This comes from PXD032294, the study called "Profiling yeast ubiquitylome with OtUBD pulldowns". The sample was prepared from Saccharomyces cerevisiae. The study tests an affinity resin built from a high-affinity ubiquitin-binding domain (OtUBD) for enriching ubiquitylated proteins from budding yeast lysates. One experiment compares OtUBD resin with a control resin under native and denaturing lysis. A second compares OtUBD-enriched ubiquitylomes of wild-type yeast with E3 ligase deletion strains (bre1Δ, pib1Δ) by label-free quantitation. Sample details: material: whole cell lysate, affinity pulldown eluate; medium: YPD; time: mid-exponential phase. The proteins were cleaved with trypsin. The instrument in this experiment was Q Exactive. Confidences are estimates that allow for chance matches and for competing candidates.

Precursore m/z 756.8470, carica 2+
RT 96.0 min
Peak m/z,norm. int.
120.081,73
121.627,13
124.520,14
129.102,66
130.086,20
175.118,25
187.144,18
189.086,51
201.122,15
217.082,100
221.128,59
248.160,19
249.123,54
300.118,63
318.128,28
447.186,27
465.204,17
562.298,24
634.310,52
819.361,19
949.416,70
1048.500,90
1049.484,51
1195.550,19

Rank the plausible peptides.
SETFVEEEWQTK - 0.99

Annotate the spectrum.
248.16 [y2 +TK], 562.30 [y4 +WQ], 949.42 [y7 +EEE], 1048.50 [y8 +V], 1195.55 [y9 +F], 217.08 [b2 +SE], 318.13 [b3 +T], 465.20 [b4 +F], 129.10 [y1-H2O], 130.09 [y1-NH3], 300.12 [b3-H2O], 447.19 [b4-H2O], 189.09 [a2], 221.13 [TF-CO internal], 249.12 [TF internal], 120.08 [immonium F]

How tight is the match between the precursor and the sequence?
+1.0 ppm, based on a calculated m/z of 756.8463.